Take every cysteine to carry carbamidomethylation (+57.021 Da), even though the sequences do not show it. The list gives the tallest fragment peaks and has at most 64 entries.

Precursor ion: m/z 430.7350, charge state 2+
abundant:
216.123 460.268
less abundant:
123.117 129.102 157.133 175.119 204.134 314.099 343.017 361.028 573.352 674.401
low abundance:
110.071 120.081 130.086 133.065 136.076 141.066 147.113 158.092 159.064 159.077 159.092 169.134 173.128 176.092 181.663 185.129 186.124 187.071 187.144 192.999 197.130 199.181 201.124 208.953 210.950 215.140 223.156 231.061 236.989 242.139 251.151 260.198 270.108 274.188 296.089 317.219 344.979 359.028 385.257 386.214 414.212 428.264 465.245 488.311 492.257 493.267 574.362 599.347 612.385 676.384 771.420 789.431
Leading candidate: ADTLWVR
ID confidence: 99%
PTMs: none; Formula: C39H61N11O11; Calculated monoisotopic mass: 859.4552 Da; Cleavages seen: 6 of 6; Taxon: Mycobacterium tuberculosis; Observed mass: 859.455 Da; Order not shown by the fragments: none
Peak identities: [(175.119, "y_1"), (274.188, "y_2"), (460.268, "y_3"), (573.352, "y_4"), (674.401, "y_5"), (789.431, "y_6"), (187.071, "b_2"), (158.092, "y_1-NH3"), (771.420, "y_6-H2O"), (386.214, "y_6-H2O 2+"), (270.108, "b_3-H2O"), (159.077, "a_2"), (159.092, "Imm-W")]

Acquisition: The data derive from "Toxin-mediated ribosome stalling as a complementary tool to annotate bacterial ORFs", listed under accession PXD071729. The sample was sourced from Mycobacterium tuberculosis H37Rv. Proteins were proteolysed with trypsin. The experiment used Orbitrap Eclipse as its mass spectrometer.